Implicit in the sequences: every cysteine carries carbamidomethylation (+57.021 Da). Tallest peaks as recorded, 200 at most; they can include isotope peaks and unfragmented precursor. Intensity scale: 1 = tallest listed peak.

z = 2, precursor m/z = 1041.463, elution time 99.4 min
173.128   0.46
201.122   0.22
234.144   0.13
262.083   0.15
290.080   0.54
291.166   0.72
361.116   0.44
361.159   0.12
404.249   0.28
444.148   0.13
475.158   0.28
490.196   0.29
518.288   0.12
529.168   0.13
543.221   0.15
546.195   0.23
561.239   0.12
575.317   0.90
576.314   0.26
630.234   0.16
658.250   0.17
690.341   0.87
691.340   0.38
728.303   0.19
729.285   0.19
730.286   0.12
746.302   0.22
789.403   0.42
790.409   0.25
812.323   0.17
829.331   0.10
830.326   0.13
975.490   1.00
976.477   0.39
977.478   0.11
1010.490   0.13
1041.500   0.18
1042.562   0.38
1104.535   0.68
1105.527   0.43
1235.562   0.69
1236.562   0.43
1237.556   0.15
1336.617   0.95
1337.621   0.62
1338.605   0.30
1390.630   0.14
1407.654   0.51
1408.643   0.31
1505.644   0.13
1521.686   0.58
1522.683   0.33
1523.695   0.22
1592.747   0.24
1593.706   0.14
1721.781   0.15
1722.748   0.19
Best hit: TVCEANATMEWVDGNIGSK (0.99)
Mods: only the fixed ones; Molecular formula: C86H136N24O32S2; Explained intensity: 79%; Protein match: FeS cluster formation protein (BATR1942_14250, A0ABM5M0W1); Protein positions: 276-294
Labelled peaks: 975.490 = y9, 1336.617 = y12, 575.317 = y6, 690.341 = y7, 291.166 = y3, 1235.562 = y11, 1104.535 = y10, 1337.621 = y12 13C, 1521.686 = y14, 290.080 = internal CE, 1407.654 = y13, 173.128 = a2, 361.116 = internal CEA, 1236.562 = y11 13C, 789.403 = y8, 691.340 = y7 13C, 1522.683 = y14 13C, 490.196 = b4, 404.249 = y4, 475.158 = internal CEAN, 790.409 = y8 13C, 1592.747 = y15, 1523.695 = y14 13C2, 201.122 = b2, 746.302 = b7, 728.303 = b7-H2O, 729.285 = b7-NH3, 658.250 = b6-NH3, 1721.781 = y16, 543.221 = b5-H2O, 1237.556 = y11 13C2, 262.083 = internal CE-CO, 1390.630 = y13-NH3, 234.144 = y2, 830.326 = b8-NH3, 561.239 = b5, 730.286 = b7-NH3 13C, 518.288 = y5, 361.159 = b3

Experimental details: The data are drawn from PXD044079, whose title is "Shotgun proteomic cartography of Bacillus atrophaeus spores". The origin of the sample is Bacillus atrophaeus ATCC 9372. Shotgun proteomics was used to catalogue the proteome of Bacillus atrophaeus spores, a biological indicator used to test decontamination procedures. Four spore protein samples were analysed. Experimental condition: strain: ATCC 9372; material: spores; extract: SDS-PAGE single band, trypsin digest. Digestion of the proteins employed trypsin. Instrument | Q Exactive HF.